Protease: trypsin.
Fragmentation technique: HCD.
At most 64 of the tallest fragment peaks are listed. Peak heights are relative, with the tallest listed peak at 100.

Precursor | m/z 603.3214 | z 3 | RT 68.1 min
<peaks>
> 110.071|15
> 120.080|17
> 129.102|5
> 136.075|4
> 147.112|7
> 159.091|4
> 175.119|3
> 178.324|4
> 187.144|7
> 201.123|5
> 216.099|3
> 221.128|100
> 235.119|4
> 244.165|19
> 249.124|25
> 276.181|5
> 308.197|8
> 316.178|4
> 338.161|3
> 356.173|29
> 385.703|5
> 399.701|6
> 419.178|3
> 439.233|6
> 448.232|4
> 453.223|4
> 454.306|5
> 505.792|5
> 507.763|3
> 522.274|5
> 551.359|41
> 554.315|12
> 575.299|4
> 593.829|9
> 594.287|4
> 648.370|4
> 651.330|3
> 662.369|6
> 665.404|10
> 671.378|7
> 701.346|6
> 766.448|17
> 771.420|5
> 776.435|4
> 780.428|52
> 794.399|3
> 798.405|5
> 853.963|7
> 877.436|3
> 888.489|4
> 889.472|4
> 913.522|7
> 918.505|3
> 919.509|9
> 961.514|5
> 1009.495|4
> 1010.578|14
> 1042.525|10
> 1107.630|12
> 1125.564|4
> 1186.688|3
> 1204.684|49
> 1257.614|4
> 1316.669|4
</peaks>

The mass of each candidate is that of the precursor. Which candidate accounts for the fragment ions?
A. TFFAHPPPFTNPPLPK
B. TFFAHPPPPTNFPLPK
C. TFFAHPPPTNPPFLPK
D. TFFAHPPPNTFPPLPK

Chosen: A (TFFAHPPPFTNPPLPK).

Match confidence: 0.99
Fragment assignments:
mz,ion
110.071,immonium H
120.080,immonium F
129.102,y1-H2O+
147.112,y1+
216.099,internal TN
221.128,a2+
235.119,internal HP
244.165,y2+
249.124,b2+
276.181,y5++
308.197,internal PPL
356.173,internal FAH
399.701,b7++
439.233,b8-H2O++
448.232,b8++
454.306,y4+
505.792,y9++
551.359,y5+
554.315,y10++
593.829,y11-H2O++
648.370,y6-NH3+
662.369,y12-H2O++
665.404,y6+
671.378,y12++
701.346,b6+
766.448,y7+
771.420,y14-H2O++
780.428,y14++
798.405,b7+
853.963,y15++
877.436,b8-H2O+
913.522,y8+
1010.578,y9+
1042.525,b9+
1107.630,y10+
1125.564,b10-H2O+
1186.688,y11-H2O+
1204.684,y11+
1257.614,b11+